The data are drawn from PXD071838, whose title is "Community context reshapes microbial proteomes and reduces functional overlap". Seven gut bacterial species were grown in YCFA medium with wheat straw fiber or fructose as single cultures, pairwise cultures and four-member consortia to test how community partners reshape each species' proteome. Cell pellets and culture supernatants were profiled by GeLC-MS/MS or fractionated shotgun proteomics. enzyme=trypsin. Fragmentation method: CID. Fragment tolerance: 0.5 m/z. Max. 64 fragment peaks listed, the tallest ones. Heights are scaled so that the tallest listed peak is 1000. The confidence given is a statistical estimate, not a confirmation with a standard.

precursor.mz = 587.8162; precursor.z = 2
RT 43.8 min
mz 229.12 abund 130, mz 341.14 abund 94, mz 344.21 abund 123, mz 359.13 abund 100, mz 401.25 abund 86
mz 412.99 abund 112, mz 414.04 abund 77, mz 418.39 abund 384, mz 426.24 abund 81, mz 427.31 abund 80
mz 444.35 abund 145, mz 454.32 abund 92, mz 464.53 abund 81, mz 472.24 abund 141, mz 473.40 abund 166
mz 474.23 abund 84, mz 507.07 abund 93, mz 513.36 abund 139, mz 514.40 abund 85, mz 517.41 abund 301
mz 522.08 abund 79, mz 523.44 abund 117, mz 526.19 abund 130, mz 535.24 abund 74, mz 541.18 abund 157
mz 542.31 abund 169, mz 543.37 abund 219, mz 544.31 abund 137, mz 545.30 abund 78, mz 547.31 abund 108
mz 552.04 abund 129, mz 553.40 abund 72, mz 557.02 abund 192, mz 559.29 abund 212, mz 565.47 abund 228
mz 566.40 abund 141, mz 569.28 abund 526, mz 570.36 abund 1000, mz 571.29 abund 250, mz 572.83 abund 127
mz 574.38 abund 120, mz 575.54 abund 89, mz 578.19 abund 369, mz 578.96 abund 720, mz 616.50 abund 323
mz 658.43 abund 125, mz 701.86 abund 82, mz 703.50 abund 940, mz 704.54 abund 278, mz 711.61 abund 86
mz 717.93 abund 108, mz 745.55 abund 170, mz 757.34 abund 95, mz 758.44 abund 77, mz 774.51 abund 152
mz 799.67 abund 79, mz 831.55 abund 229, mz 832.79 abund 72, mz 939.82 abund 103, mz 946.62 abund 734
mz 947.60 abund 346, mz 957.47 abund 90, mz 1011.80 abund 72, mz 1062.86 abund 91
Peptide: LDDGASVVSIAK (99%)
Molecular formula: C50H87N13O19
Backbone bonds with an ion: 8 of 11
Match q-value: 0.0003
From protein: DNA gyrase subunit A (gyrA, A0A1M6C5E6)
Location: 822-833
Taxon: Butyrivibrio fibrisolvens
Neutral mass: 1173.618 Da
Matched peaks: 418.39 y4 | 517.41 y5 | 616.50 y6 | 703.50 y7 | 774.51 y8 | 831.55 y9 | 946.62 y10 | 229.12 b2 | 344.21 b3 | 401.25 b4 | 472.24 b5 | 559.29 b6 | 658.43 b7 | 757.34 b8 | 957.47 b10 | 454.32 b5-H2O | 444.35 a5 | 578.96 p-H2O++ | 704.54 y7 M+1 | 947.60 y10 M+1